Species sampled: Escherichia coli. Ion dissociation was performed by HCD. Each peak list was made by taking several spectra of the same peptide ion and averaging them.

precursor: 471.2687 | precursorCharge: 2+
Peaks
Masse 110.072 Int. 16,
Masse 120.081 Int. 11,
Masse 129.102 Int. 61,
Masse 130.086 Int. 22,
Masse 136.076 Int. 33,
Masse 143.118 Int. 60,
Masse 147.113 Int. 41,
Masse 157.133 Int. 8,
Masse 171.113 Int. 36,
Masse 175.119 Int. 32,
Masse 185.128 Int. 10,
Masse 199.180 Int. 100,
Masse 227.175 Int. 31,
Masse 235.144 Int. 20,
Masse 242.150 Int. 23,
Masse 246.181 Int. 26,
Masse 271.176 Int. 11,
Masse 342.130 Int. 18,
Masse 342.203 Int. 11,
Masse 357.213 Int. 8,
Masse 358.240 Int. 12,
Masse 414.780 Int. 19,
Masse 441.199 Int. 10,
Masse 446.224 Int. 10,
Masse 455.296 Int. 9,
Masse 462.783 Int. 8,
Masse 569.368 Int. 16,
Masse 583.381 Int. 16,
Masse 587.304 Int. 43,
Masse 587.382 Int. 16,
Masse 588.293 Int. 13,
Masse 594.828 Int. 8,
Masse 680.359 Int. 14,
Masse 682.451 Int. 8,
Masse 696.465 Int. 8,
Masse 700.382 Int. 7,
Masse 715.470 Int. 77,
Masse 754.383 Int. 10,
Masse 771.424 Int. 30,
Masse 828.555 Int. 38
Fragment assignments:
147.11 y1
246.18 y2
587.30 y5
700.38 y6
771.42 y7
171.11 b2
242.15 b3
129.10 y1-H2O
130.09 y1-NH3
143.12 a2
342.13 internal-PED
441.20 internal-PEDV
Suggested sequence: AVALPEDVK (very strong)
Explained intensity: 40%
Cleavages seen: 5 of 8
Order taken from the database: A1-V2, P5-D7